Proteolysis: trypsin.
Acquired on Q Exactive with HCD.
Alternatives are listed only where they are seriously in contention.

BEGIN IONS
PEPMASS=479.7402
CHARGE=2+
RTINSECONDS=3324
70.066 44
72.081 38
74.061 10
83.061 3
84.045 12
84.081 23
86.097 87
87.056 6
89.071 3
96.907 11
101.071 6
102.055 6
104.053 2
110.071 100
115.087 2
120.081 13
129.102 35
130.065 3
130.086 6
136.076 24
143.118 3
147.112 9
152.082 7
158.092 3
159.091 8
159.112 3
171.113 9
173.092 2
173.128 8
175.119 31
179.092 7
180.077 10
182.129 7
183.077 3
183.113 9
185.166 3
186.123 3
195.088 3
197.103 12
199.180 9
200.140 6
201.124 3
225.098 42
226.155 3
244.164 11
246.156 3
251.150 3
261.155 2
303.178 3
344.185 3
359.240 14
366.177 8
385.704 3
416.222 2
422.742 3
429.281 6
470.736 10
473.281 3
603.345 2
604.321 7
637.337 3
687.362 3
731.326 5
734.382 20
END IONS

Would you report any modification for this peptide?
None.

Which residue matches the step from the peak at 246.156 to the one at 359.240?
Peak-to-peak difference 113.084; matches leucine or isoleucine (L/I), residue mass 113.084.

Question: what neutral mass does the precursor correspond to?
The expression (m/z − 1.00728) × 2 evaluates to 957.466 Da.

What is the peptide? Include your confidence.
HSPYDLAR
Confidence: 95%

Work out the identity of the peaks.
175.119 (y1) | 246.156 (y2) | 359.240 (y3) | 734.382 (y6) | 225.098 (b2) | 158.092 (y1-17) | 197.103 (a2) | 470.736 (parent-18^2+) | 70.066 (imm(P)) | 86.097 (imm(L/I)) | 110.071 (imm(H)) | 136.076 (imm(Y))